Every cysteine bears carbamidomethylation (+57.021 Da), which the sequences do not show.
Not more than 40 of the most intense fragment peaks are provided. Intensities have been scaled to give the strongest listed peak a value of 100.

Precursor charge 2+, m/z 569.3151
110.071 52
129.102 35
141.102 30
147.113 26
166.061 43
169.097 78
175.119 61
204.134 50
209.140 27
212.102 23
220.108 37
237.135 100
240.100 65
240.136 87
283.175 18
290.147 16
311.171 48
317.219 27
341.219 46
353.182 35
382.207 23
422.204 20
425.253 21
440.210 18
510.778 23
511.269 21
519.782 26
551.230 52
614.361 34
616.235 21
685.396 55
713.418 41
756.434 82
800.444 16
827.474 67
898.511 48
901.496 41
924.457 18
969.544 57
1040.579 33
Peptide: VHTSPN(+0.98)AIIGK (prob. 0.90)
Calculated monoisotopic mass: 1136.6190 Da; Bonds covered: 7 of 10; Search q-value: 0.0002; Taxon: Bos taurus; Precursor neutral mass: 1136.616 Da
Peak identities: [(110.07, "immonium H"), (129.10, "y1-H2O"), (147.11, "y1"), (204.13, "y2"), (209.14, "a2"), (237.14, "b2"), (317.22, "y3"), (510.78, "y10-H2O++"), (511.27, "y10-NH3++"), (519.78, "y10++"), (713.42, "y7"), (800.44, "y8"), (901.50, "y9")]

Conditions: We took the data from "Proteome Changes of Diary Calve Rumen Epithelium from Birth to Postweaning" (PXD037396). Sample organism: Bos taurus. The digesting enzyme was trypsin. Mass spectrometer Q Exactive HF, fragmentation HCD.